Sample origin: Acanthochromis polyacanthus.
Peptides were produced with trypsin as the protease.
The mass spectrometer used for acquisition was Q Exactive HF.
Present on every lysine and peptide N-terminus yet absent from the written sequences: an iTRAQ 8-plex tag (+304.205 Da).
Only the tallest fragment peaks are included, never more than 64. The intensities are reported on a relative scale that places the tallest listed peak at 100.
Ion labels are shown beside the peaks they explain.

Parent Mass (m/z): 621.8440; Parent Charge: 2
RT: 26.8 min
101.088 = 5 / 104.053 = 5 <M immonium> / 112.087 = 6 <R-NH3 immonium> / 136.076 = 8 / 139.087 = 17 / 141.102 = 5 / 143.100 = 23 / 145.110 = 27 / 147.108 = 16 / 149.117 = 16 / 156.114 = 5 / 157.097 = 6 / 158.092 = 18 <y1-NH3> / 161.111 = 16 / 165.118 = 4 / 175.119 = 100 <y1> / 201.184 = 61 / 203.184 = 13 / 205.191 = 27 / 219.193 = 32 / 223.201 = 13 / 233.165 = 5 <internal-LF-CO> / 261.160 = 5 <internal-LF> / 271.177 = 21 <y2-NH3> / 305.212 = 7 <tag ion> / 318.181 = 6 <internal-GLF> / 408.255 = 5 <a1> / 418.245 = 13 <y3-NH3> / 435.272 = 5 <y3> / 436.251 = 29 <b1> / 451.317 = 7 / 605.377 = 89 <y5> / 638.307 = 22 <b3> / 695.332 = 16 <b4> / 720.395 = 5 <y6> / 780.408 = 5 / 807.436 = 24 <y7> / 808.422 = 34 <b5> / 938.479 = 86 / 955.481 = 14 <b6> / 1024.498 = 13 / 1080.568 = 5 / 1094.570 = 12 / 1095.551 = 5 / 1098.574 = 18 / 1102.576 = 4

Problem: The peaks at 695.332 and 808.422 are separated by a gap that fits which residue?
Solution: Measured gap 113.090 versus residue mass 113.084: a match to leucine or isoleucine (L/I).

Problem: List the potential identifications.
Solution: MSDGLFLR, 0.99

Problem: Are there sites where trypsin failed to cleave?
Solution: Zero missed sites.

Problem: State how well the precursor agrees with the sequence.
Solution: From the calculated m/z, 621.8445, an error of -0.8 ppm follows.